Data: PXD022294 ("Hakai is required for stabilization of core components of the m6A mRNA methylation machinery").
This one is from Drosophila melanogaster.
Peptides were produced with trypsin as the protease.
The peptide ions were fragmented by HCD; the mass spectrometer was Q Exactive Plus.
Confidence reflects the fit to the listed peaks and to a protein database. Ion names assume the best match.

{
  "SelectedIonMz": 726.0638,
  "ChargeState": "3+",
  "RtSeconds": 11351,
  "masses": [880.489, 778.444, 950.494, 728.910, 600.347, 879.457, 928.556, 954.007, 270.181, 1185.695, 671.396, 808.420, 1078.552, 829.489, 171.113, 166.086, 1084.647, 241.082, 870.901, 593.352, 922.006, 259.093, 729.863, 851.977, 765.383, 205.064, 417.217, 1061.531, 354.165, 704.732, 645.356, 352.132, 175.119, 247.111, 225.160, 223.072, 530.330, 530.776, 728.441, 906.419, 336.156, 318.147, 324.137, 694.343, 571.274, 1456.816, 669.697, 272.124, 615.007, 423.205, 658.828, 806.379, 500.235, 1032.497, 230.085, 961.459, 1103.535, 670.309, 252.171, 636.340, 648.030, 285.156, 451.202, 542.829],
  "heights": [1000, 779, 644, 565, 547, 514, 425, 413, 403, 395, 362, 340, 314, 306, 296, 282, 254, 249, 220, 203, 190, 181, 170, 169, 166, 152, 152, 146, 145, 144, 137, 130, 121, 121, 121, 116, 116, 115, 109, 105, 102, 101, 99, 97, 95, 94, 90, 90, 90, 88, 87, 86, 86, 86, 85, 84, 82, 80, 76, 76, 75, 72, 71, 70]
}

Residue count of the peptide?
Residues: 22.

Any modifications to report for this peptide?
Yes. Reportable: oxidation on M4.

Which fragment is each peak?
175.119: y1, 600.347: y6, 728.441: y7, 829.489: y8, 928.556: y9, 1084.647: y11, 542.829: y11(2+), 1185.695: y12, 593.352: y12(2+), 671.396: y14(2+), 1456.816: y15, 728.910: y15(2+), 778.444: y16(2+), 851.977: y17(2+), 880.489: y18(2+), 954.007: y19(2+), 636.340: y19(3+), 171.113: b2, 270.181: b3, 417.217: b4, 922.006: y19-CH4SO(2+), 252.171: b3-H2O, 704.732: p-CH4SO(3+), 205.064: int(M(ox)G), 247.111: int(VM(ox)), 272.124: int(VDG), 352.132: int(M(ox)GF), 451.202: int(VM(ox)GF)

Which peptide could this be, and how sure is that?
GLVM(ox)GFVDGVTGVVTKPVTGAR
Chance of being right: 99%